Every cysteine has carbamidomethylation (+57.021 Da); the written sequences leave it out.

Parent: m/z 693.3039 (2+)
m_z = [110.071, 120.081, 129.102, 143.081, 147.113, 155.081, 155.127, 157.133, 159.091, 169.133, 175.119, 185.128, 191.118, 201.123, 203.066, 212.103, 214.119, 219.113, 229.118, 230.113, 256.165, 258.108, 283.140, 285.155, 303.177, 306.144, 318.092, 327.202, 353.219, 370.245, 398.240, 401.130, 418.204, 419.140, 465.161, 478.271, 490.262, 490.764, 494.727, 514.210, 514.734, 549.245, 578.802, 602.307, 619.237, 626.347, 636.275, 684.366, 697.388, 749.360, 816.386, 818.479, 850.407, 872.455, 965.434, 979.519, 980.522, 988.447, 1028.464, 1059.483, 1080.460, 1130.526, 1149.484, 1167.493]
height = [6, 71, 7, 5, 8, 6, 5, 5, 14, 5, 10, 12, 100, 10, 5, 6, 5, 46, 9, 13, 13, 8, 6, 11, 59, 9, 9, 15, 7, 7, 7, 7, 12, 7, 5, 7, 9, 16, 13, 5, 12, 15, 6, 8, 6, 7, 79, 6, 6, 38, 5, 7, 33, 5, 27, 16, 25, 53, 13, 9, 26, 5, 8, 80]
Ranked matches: {"AFSDDTLSMDQR": "99%"}
Modifications: none | Molecular formula: C56H88N16O23S | Theoretical neutral mass: 1384.5929 Da | Precursor error: +0.3 ppm | Bond coverage: 10 of 11 | Protein: Periostin (POSTN, Q15063) | Taxon: Homo sapiens
Annotation:
m/z 175.119: y1
m/z 303.177: y2
m/z 418.204: y3
m/z 549.245: y4
m/z 636.275: y5
m/z 749.360: y6
m/z 850.407: y7
m/z 965.434: y8
m/z 1080.460: y9
m/z 1167.493: y10
m/z 219.113: b2
m/z 306.144: b3
m/z 1149.484: y10-18
m/z 619.237: b6-18
m/z 191.118: a2
m/z 201.123: int LS
m/z 203.066: int SD
m/z 318.092: int SDD
m/z 419.140: int SDDT
m/z 465.161: int FSDD
m/z 120.081: immonium F

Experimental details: The sample derives from Homo sapiens. Tandem mass spectra were obtained by HCD.